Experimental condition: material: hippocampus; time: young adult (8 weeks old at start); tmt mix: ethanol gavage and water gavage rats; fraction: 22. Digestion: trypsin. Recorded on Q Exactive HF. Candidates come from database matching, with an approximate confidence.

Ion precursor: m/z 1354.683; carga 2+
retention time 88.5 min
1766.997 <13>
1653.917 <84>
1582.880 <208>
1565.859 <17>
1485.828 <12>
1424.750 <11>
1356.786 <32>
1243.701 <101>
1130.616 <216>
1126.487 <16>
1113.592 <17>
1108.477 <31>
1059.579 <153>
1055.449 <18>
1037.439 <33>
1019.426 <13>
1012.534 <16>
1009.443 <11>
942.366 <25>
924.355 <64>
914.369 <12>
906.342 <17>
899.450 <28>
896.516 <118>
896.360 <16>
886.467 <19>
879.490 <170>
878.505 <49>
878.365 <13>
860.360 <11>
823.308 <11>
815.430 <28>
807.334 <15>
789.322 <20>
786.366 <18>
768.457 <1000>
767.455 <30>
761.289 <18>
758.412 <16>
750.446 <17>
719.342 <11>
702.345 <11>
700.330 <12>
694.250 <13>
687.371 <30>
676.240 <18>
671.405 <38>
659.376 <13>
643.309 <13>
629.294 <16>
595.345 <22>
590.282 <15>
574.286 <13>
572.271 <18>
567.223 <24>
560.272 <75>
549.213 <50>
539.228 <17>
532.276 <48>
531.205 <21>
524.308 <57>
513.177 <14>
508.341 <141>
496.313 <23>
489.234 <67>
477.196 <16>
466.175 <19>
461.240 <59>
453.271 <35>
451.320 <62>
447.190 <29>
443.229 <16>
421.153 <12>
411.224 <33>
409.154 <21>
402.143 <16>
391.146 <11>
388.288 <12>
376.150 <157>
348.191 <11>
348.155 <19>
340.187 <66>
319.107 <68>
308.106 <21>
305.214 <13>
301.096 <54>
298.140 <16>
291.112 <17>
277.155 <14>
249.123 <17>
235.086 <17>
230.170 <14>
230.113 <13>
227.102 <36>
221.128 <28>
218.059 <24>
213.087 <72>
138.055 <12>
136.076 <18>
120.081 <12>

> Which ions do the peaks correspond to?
{"451.320": "y1", "508.341": "y2", "671.405": "y3", "768.457": "y4", "896.516": "y5", "1059.579": "y6", "1130.616": "y7", "1243.701": "y8", "1356.786": "y9", "1485.828": "y10", "1582.880": "y11", "1653.917": "y12", "1766.997": "y13", "249.123": "b2", "409.154": "b3", "466.175": "b4", "567.223": "b5", "942.366": "b8", "1055.449": "b9", "1126.487": "b10", "750.446": "y4-18", "879.490": "y5-17", "1113.592": "y7-17", "1565.859": "y11-17", "391.146": "b3-18", "549.213": "b5-18", "761.289": "b7-18", "924.355": "b8-18", "1037.439": "b9-18", "1108.477": "b10-18", "221.128": "a2", "539.228": "a5", "914.369": "a8", "213.087": "int(PD)", "218.059": "int(C[Carbamidomethyl]G)", "227.102": "int(PE)", "277.155": "int(YI)", "298.140": "int(APE)", "301.096": "int(C[Carbamidomethyl]GT-18)", "308.106": "int(FC[Carbamidomethyl])", "319.107": "int(C[Carbamidomethyl]GT)", "340.187": "int(PEI)", "348.191": "int(YIA)", "376.150": "int(PDY)", "411.224": "int(IAPE)", "453.271": "int(PEII)", "477.196": "int(TPDY)", "489.234": "int(PDYI)", "524.308": "int(PEIIA)", "560.272": "int(PDYIA)", "687.371": "int(PEIIAY)", "120.081": "imm(F)", "136.076": "imm(Y)", "305.214": "cleaved tag"}

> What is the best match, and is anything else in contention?
  TFC[Carbamidomethyl]GTPDYIAPEIIAYQPYGK[TMTpro]	0.99

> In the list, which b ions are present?
b2, b3, b4, b5, b8, b9 and b10.

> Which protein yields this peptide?
Protein kinase C alpha type (Prkca, P05696), residues 497 to 517; it is shared, with other genes numbering 3.